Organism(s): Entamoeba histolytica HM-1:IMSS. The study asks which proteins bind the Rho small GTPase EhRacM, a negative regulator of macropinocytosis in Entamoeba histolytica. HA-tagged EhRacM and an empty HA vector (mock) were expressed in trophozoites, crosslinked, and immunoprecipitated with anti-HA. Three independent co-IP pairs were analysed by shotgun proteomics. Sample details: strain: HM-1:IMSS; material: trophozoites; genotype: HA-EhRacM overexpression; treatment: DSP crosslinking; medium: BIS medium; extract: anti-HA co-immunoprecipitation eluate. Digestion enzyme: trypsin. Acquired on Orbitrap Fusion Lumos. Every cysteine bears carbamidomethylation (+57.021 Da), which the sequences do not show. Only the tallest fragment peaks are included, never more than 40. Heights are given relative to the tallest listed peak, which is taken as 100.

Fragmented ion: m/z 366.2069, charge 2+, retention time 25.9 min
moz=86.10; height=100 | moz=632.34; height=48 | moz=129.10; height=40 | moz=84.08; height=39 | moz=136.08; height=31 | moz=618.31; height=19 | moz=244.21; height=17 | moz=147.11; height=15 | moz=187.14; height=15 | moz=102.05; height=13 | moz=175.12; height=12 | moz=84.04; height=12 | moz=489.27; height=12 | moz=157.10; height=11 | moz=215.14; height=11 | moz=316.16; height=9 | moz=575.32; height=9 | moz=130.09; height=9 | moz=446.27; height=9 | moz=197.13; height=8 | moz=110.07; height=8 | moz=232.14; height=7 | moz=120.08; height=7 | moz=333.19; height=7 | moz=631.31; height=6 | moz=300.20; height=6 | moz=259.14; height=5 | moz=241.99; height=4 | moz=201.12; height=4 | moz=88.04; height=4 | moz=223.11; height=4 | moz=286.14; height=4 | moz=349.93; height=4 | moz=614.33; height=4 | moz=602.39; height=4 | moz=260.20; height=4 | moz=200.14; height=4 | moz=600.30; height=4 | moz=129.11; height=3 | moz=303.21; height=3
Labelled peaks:
- 84.04: immonium E-H2O
- 86.10: immonium L/I
- 102.05: immonium E
- 129.10: a2+
- 157.10: b2+
- 175.12: y1+
- 187.14: int(LT-CO)
- 197.13: int(LT-H2O)
- 215.14: int(LT)
- 232.14: y2+
- 286.14: b3+
- 316.16: y3-NH3+
- 333.19: y3+
- 446.27: y4+
- 575.32: y5+
- 614.33: y6-H2O+
- 632.34: y6+
Peptide call: VGELTGR
Confidence in the match: 99%
Competing matches: none
PTMs: none; Formula: C30H54N10O11; Explained intensity: 60%; Bonds covered: 6 of 6; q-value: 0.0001; Protein: pyruvate dehydrogenase (NADP(+)) (EHI_051060, C4LTX6); Protein's organism: Entamoeba histolytica; Precursor neutral mass: 730.399 Da